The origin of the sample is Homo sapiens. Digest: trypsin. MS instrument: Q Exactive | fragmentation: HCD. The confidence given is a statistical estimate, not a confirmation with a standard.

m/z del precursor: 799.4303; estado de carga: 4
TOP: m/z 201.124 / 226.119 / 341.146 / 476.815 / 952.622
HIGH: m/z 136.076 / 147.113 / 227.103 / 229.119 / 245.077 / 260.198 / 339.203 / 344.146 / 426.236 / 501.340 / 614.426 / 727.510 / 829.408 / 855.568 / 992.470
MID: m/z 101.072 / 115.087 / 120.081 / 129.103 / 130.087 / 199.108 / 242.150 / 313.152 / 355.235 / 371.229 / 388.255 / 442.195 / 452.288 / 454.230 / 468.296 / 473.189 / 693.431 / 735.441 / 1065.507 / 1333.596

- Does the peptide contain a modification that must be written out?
  Yes (a diglycine remnant of ubiquitin on K12).

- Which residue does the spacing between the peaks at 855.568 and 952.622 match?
  gap=97.054; residue=proline (P); residue mass=97.053

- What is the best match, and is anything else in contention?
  {"DLDELSRYPEDK(+114.04)ITPENLPQILLQLK": "confident"}

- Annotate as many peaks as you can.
  147.113 is y1; 260.198 is y2; 388.255 is y3; 501.340 is y4; 614.426 is y5; 727.510 is y6; 855.568 is y7; 952.622 is y8; 476.815 is y8 2+; 229.119 is b2; 344.146 is b3; 473.189 is b4; 829.408 is b7; 992.470 is b8; 1333.596 is b11; 1065.507 is b17 2+; 129.103 is y1-H2O; 130.087 is y1-NH3; 371.229 is y3-NH3; 468.296 is y8-NH3 2+; 201.124 is a2; 199.108 is internal TP; 226.119 is internal PQ; 227.103 is internal PE; 242.150 is internal QI; 245.077 is internal DE; 339.203 is internal LPQ; 341.146 is internal PEN; 355.235 is internal QIL; 442.195 is internal TPEN; 452.288 is internal LPQI; 454.230 is internal PENL; 693.431 is internal PQILLQ; 101.072 is imm. Q; 136.076 is imm. Y

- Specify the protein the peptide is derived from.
  Matrin-3 (MATR3, P43243), residues 121 to 146.

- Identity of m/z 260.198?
  m/z 260.198, ion y2, the last 2 residues (LK), charge 1+.

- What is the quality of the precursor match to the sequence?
  The theoretical value, m/z 799.4290, yields a relative error of +1.6 ppm.

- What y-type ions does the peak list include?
  y1, y2, y3, y4, y5, y6, y7 and y8.